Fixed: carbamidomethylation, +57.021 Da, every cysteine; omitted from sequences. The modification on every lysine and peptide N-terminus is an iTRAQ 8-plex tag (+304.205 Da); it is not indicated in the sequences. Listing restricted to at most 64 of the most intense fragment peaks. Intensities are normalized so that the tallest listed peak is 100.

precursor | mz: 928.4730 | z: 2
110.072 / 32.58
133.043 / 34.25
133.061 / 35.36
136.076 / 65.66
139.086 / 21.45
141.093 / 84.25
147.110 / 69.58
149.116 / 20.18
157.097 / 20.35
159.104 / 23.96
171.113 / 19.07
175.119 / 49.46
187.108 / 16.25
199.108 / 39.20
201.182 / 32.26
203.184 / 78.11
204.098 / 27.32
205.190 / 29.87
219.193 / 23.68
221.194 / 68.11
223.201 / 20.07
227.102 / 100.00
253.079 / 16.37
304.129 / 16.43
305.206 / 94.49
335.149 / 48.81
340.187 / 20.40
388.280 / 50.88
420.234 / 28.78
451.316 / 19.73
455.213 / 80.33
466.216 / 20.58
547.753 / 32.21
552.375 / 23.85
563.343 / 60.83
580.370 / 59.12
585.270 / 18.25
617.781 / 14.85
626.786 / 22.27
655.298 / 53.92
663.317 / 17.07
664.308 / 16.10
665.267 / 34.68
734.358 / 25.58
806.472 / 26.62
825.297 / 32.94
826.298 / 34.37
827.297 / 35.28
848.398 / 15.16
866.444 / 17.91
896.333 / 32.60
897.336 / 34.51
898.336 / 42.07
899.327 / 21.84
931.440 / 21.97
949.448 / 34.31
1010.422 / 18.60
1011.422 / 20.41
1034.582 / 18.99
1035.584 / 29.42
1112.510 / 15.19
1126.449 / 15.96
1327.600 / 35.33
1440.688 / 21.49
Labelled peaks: Y immonium at 136.076 | y1 at 133.061 | b11 at 1327.600 | b7 at 949.448 | b1 at 420.234 | y2 at 204.098 | b4 at 734.358 | b7-H2O at 931.440 | b12 at 1440.688 | b3 at 663.317 | b8 at 1112.510 | b6 at 848.398
Peptide candidates:
1. DNEAGGTYGTGLIVAN | very strong
Modified residues: only the fixed ones
Molecular formula: C72[13C]7H126N21[15N]O29
Theoretical neutral mass: 1854.9266 Da
Error: +2.6 ppm
Share of listed intensity explained: 16%
Cleavages seen: 10 of 15
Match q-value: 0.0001
Observed mass: 1854.931 Da
Specificity: one end was not made by the enzyme

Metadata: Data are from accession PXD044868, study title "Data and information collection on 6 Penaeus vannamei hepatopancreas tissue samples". Source organism: Penaeus vannamei. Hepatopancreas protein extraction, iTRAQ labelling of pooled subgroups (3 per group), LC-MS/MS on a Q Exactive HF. Sample conditions: material: hepatopancreas; treatment: white spot syndrome virus infection; time: 12 h post infection. The sample was digested using trypsin. Tandem mass spectra were obtained on Q Exactive HF.